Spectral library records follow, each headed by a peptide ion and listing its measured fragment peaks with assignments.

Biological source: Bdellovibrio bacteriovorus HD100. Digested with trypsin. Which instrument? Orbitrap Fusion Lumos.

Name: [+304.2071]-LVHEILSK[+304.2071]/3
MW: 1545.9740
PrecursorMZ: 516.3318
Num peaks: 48
110.071 450 imm H
215.139 51 internal EI-CO
226.822 117
230.170 50
233.180 25
237.134 14 internal VH
239.114 25 internal HE-CO
243.133 20 internal EI
249.097 22 internal HE-H2O
267.108 70 internal HE
288.203 52
305.214 68 intact tag
305.722 44
313.719 77
327.716 972 b_3²⁺
378.240 185
390.303 48 a_1
391.735 48
392.237 999 b_4²⁺
418.298 317 b_1
425.776 22
434.782 108
442.274 18
448.779 147 b_5²⁺
451.320 236 y_1
489.371 66 a_2
493.279 20 internal HEIL
510.326 19 precursor-H2O³⁺
520.342 15 y_2-H2O
537.347 25
538.352 584 y_2
626.431 44 a_3
650.434 26
651.435 440 y_3
654.425 144 b_3
693.425 25
693.925 27
695.428 21
696.439 21
755.475 17 a_4
764.518 154 y_4
783.468 90 b_4
875.548 13 y_5-H2O
876.508 13
893.562 56 y_5
896.549 16 b_5
1030.616 15 y_6
1236.753 10
P(correct): 99%

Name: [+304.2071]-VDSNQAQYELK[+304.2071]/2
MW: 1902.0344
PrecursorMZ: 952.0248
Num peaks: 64
226.822 483
230.170 212
232.176 65
233.180 73
305.215 245 intact tag
376.288 129 a_1
388.287 178
404.283 444 b_1
424.727 42
451.320 999 y_1
516.205 36
519.310 553 b_2
554.860 35
564.405 511 y_2
578.350 41 a_3
579.380 99
606.342 125 b_3
675.432 42 y_3-H2O
692.383 39
692.459 85
693.450 483 y_3
720.382 219 b_4
722.390 74
737.406 77
745.411 48
820.447 88 a_5
848.442 477 b_5
856.510 458 y_4
891.482 76 a_6
919.480 445 b_6
933.539 413
943.014 181 precursor-H2O²⁺
943.512 433 precursor-NH3²⁺
967.547 77 y_5-NH3
984.569 199 y_5
1019.541 101 a_7
1047.538 519 b_7
1055.605 239 y_6
1080.540 35
1166.637 40 y_7-NH3
1182.599 87 a_8
1183.661 92 y_7
1193.574 40 b_8-NH3
1210.603 287 b_8
1223.602 54
1248.472 38
1292.587 38
1297.705 48 y_8
1322.624 52 b_9-NH3
1338.633 40
1339.648 346 b_9
1384.737 293 y_9
1424.727 51 a_10
1452.725 240 b_10
1499.765 236 y_10
1598.837 85
1670.868 100
1673.874 99
1724.896 154
1730.896 128
1741.910 525
1742.907 728
1745.909 214
1747.924 652
P(correct): 99%

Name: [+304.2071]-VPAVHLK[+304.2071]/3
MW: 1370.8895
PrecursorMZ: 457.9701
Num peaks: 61
110.071 560 imm H
200.103 56
223.155 52 internal HL-CO
226.825 218
230.170 52
237.134 26 internal VH
238.662 20
251.150 56 internal HL
251.171 27
252.157 20
252.659 134
302.193 105
305.214 130 intact tag
351.235 309 y_3²⁺
364.251 28
376.254 168
376.288 128 a_1
388.288 34
390.756 35
393.279 47
403.279 43
404.283 812 b_1
404.752 116 b_5²⁺
433.273 84
451.320 732 y_1
484.814 108 y_6²⁺
503.307 88
504.311 999
544.378 79 a_3
546.355 53
561.862 44
564.403 547 y_2
572.372 506 b_3
575.384 86
602.381 60
603.379 765
606.385 41
607.889 52
643.445 85 a_4
646.423 44
671.440 513 b_4
674.416 641
691.444 90
701.462 166 y_3
745.494 18
748.449 13
759.407 18
774.482 70
783.916 13
790.456 15
801.471 20
802.475 343
807.487 22
808.495 43 b_5
811.495 14
813.513 12
871.566 18 y_5
968.619 53 y_6
1050.637 17
1057.644 19
1238.576 13
P(correct): 99%